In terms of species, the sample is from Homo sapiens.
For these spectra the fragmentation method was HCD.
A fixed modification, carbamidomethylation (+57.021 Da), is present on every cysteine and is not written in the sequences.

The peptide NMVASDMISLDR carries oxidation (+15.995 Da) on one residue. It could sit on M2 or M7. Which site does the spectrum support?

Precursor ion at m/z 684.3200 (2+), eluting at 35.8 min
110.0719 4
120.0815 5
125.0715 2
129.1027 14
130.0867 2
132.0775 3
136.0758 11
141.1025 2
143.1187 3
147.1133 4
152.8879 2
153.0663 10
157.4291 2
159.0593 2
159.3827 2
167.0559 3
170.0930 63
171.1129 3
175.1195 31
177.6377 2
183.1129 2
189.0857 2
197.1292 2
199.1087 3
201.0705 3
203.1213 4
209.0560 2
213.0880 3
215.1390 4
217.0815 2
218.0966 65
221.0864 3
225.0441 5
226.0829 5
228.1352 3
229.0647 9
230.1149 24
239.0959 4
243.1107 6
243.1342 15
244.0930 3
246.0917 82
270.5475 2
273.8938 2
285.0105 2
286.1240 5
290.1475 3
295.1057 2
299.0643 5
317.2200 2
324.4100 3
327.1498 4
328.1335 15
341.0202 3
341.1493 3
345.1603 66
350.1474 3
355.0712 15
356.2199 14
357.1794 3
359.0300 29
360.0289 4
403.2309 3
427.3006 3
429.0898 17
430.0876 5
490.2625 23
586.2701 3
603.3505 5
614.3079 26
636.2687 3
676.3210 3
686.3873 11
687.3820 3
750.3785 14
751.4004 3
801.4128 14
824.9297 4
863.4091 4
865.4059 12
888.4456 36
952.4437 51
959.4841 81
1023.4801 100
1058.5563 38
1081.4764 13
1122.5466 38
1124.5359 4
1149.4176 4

M7 fits b2 at 246.0917, b3 at 345.1603 and y9 at 1023.4801; the alternative, M2, fails to. Modified at M7: NMVASDM(ox)ISLDR.

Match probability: 99%
Explained peaks: 143.1187 int VA-CO, 171.1129 int VA, 175.1195 y1, 218.0966 a2, 229.0647 b2-NH3, 246.0917 b2, 290.1475 y2, 327.1498 b3-H2O, 328.1335 b3-NH3, 345.1603 b3, 403.2309 y3, 490.2625 y4, 603.3505 y5, 686.3873 y6-CH4SO, 750.3785 y6, 801.4128 y7-CH4SO, 865.4059 y7, 888.4456 y8-CH4SO, 952.4437 y8, 959.4841 y9-CH4SO, 1023.4801 y9, 1058.5563 y10-CH4SO, 1122.5466 y10